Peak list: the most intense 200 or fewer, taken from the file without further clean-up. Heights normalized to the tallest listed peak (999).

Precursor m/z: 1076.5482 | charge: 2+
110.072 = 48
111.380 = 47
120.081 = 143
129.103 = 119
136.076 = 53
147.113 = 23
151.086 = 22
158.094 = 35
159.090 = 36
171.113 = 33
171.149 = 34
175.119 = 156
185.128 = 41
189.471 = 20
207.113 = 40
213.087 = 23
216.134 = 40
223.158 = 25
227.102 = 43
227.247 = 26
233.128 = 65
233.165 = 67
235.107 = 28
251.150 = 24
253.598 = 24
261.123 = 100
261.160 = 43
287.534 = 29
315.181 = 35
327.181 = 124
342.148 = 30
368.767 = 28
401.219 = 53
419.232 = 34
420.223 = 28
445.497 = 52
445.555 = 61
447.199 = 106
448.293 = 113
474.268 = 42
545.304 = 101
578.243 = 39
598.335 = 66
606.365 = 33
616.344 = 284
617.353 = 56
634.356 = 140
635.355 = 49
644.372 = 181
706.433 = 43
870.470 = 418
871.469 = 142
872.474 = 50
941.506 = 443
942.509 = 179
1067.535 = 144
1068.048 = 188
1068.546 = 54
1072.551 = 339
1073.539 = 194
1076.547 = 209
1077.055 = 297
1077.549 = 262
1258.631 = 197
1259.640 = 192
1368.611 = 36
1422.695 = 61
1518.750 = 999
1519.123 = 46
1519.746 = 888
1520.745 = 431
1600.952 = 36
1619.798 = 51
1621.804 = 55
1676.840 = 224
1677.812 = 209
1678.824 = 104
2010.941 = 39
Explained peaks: 175.12 y1 +R, 474.27 y4 +AVE, 545.30 y5 +A, 644.37 y6 +V, 870.47 y8 +PE, 941.51 y9 +A, 1072.55 y10 +M, 1258.63 y11 +W, 1518.75 y13 +PY, 1619.80 y14 +T, 1676.84 y15 +G, 216.13 b2 +KS, 634.36 b6, 158.09 y1-NH3, 616.34 b6-H2O, 606.37 a6, 1067.54 p-H2O++, 1076.55 p++, 171.11 internal IG, 207.11 internal SF-CO, 227.10 internal PE, 233.13 internal PY-CO, 233.17 internal FI-CO, 235.11 internal SF, 261.12 internal PY, 261.16 internal FI, 419.23 internal FIGT, 578.24 internal PYWM, 120.08 immonium F, 136.08 immonium Y, 159.09 immonium W, 617.35 b6-H2O isotope, 635.36 b6 isotope, 871.47 y8 isotope, 872.47 y8 2nd isotope, 942.51 y9 isotope, 1077.06 p++ isotope, 1077.55 p++ 2nd isotope, 1259.64 y11 isotope, 1519.75 y13 isotope, 1520.75 y13 2nd isotope
Putative peptide: KSFIGTPYWMAPEVAAVER
Chance of being right: 0.99
Formula: C100H150N24O27S
Error: -0.2 ppm
Cleavages seen: 12 of 18
Source protein: Mitogen-activated protein kinase kinase kinase kinase 3 (MAP4K3, Q8IVH8)
Residues: 169-187
Measured neutral mass: 2151.082 Da

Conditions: Sample organism: Homo sapiens. The digest was prepared with trypsin. MS/MS fragmentation: HCD.